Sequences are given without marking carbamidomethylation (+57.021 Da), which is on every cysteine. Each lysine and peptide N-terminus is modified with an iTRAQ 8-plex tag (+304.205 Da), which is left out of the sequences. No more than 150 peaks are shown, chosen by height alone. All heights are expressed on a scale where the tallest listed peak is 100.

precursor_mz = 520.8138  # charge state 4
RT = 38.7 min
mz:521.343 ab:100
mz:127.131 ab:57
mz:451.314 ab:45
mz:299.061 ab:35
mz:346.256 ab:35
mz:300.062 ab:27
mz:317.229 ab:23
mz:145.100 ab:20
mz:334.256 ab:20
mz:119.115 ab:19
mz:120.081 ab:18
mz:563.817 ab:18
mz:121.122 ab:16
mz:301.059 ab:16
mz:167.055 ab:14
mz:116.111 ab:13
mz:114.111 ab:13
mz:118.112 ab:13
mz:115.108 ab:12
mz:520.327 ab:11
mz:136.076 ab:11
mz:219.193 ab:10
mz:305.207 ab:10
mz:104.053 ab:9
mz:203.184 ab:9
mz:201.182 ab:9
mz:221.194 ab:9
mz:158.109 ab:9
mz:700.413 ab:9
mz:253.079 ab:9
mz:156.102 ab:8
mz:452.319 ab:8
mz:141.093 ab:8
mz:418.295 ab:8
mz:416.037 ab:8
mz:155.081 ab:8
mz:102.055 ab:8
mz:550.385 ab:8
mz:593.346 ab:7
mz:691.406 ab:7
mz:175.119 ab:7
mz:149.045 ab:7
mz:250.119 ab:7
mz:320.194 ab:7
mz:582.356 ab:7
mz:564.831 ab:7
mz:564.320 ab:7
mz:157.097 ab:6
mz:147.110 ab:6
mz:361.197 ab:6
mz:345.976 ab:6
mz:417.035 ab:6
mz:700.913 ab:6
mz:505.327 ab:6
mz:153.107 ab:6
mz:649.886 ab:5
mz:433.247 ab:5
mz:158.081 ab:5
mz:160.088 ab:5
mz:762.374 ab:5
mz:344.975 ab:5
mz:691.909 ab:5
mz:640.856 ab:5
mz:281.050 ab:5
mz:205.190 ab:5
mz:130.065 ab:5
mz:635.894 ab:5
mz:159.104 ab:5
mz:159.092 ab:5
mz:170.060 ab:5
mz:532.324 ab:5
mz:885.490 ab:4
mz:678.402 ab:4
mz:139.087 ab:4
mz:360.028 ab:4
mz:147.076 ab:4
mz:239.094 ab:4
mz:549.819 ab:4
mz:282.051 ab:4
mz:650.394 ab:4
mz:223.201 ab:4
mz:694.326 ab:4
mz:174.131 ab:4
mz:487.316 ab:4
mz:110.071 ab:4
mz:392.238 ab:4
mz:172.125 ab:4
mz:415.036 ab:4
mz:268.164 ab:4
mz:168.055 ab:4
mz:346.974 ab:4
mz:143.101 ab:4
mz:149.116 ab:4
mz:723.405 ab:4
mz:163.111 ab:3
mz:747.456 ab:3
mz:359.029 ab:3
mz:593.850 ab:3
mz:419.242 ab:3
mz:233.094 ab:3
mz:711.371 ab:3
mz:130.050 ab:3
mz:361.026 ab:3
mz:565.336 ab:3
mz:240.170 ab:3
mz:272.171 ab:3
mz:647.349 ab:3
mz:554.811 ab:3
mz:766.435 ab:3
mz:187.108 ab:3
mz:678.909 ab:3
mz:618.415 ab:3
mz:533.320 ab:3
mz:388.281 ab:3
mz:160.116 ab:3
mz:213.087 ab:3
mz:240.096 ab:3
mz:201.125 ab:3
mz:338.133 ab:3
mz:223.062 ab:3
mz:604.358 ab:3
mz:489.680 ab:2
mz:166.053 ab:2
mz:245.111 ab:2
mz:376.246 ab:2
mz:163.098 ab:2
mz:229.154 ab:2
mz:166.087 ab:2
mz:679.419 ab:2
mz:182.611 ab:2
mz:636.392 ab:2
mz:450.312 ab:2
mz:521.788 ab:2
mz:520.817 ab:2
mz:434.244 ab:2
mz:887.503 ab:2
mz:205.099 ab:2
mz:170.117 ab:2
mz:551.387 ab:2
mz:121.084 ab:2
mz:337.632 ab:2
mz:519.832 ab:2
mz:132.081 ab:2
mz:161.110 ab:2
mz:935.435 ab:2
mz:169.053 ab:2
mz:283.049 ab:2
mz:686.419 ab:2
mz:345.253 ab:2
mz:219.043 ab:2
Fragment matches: 104.053: Imm-M | 114.111: reporter ion | 115.108: reporter ion | 116.111: reporter ion | 118.112: reporter ion | 119.115: reporter ion | 121.122: reporter ion | 392.238: b1 | 451.314: y1 | 452.319: y1 13C | 487.316: b2-H2O | 505.327: b2 | 550.385: y2 | 551.387: y2 13C | 564.831: b8++ | 565.336: b8++ 13C | 593.346: b9++ | 593.850: b9++ 13C | 649.886: b10++ | 650.394: b10++ 13C | 691.406: b11-H2O++ | 691.909: b11-H2O++ 13C | 700.413: b11++ | 700.913: b11++ 13C
First choice: SIGVVRPDGITMVK
Chance of being right: 0.90
Formula: C78[13C]14H162N24[15N]2O25S
Cleavages seen: 8 of 13
From protein: Alpha-mannosidase (C7M84_021358, A0A3R7QZR3)
Location: 643-656
Species: Penaeus vannamei
Measured neutral mass: 2079.226 Da

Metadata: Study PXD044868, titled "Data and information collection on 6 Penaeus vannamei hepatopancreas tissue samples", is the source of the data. Sample: Penaeus vannamei. Protein cleavage by trypsin. Data were collected on Q Exactive HF.